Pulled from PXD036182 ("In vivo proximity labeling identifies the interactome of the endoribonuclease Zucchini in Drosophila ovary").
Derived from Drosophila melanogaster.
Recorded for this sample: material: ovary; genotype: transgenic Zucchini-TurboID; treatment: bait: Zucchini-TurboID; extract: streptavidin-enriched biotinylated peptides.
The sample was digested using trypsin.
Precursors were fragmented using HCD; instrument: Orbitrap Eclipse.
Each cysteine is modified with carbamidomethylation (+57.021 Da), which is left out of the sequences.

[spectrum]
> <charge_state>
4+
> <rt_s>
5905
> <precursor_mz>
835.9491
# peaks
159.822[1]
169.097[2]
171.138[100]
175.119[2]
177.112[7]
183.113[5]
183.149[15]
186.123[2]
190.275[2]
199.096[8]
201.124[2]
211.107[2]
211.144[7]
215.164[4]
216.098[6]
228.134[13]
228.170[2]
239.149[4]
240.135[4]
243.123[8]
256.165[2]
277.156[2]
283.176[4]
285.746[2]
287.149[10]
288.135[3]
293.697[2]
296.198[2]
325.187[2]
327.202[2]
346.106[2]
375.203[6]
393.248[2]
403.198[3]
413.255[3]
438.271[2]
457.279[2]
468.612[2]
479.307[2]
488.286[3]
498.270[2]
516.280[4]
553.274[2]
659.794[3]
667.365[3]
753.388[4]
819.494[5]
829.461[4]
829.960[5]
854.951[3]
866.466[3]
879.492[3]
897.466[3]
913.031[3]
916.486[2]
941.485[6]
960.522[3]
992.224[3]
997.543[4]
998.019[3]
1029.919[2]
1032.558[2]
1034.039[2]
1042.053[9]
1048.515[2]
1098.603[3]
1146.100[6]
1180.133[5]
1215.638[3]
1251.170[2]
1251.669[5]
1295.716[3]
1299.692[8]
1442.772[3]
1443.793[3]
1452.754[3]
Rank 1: LNPIGTFPAAYLYYVSKFANIYFARELAK
Match probability: 0.99
PTMs: none
Molecular formula: C163H238N36O40
Precursor mass error: -0.7 ppm
Share of listed intensity explained: 22%
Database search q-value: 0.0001
Residues whose order the peaks leave open: L1-N2, G5-F7, Y14-V15, S16-K17, A19-I21, Y22-K29
Peak annotations: {"y8": 997.543, "y11 +ANI": 1295.716, "y12 +F": 1442.772, "y14^2 +SK": 829.461, "y16^2 +YV": 960.522, "y17^2 +Y": 1042.053, "y18^2 +L": 1098.603, "y19^2 +Y": 1180.133, "y20^2 +A": 1215.638, "y21^2 +A": 1251.170, "y22^2 +P": 1299.692, "b2 +LN": 228.134, "b3 +P": 325.187, "b4 +I": 438.271, "y2-NH3": 201.124, "b2-NH3": 211.107, "b17-NH3^2": 941.485, "y14^2 M+1": 829.960, "y21^2 M+1": 1251.669}